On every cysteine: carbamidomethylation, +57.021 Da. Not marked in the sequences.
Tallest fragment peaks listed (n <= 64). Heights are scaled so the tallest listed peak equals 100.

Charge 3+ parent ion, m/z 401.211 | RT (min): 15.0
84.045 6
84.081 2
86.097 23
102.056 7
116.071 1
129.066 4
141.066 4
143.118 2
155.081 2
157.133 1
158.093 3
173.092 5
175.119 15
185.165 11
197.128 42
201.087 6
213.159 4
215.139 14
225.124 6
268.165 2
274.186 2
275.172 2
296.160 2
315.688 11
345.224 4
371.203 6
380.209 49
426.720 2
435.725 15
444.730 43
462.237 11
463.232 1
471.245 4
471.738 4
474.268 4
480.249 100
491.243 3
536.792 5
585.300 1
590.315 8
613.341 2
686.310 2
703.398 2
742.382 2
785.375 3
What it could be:
1. ELAEEREAVR, 99%
Elemental formula: C49H84N16O19
Bonds covered: 9 of 9
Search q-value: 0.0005
Source protein: Malate dehydrogenase (mdh, Q0RE66)
Residues: 315-324
Species: Frankia alni
Fragment matches: y(8)(2+) at 480.249; y(6)(2+) at 380.209; y(7)(2+) at 444.730; Imm-L/I at 86.097; y(7)-H2O(2+) at 435.725; y(1) at 175.119; a(2) at 215.139; y(5)(2+) at 315.688; a(1) at 102.056; y(6)-H2O(2+) at 371.203; internal-AE at 201.087; b(2)-H2O at 225.124; Imm-E-H2O at 84.045; y(9)(2+) at 536.792; internal-AE-CO at 173.092; y(8)-H2O(2+) at 471.245; y(8)-NH3(2+) at 471.738; y(4) at 474.268; y(3) at 345.224; y(1)-NH3 at 158.093; y(6)-NH3 at 742.382; b(3)-H2O at 296.160; y(2) at 274.186; y(5)-NH3 at 613.341

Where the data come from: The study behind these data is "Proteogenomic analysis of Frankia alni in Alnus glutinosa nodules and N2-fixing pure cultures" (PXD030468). The biological source of the sample is Frankia alni. Recorded for this sample: strain: ACN14a. The proteins had been digested by trypsin. Instrument: Q Exactive HF.